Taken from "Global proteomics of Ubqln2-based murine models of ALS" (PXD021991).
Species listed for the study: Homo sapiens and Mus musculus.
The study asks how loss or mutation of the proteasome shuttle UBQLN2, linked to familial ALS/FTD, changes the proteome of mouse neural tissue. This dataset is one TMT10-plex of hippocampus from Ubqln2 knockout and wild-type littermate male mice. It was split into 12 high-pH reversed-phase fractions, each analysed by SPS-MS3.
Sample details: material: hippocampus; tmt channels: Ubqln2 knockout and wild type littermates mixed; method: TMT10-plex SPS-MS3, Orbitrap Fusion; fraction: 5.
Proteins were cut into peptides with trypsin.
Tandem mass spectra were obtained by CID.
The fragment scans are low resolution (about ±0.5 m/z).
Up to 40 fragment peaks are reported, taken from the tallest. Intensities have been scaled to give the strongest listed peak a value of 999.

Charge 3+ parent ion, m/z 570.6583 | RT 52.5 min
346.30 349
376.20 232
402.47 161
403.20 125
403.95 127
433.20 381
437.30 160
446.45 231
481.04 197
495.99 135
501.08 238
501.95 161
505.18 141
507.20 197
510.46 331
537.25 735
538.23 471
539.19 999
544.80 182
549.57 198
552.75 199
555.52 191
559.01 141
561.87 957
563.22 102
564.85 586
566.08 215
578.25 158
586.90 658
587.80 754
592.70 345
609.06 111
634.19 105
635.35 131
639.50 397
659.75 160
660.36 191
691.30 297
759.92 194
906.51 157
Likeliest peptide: [TMT6plex]-LGHPGLSQEEGK[TMT6plex] (99%)
Mods: a TMT 6/10/11-plex tag on the N-terminus and a TMT 6/10/11-plex tag on K12; Calculated monoisotopic mass: 1708.9514 Da; Precursor error: +1.0 ppm; Matched intensity: 49%; Cleavages seen: 6 of 11; Source protein: Liprin-alpha 4 (Ppfia4, B8QI36); Residues: 714-725; Neutral mass: 1708.953 Da
Fragment matches:
y1	376.20
y2	433.20
y6	906.51
y8++	539.19
y9++	587.80
b3	537.25
b4	634.19
b6++	403.20
b7++	446.45
b10++	639.50
b7-H2O++	437.30
b5++ or y4++	346.30
b8++ or y7++	510.46
y4 or b5	691.30
precursor-H2O+++	564.85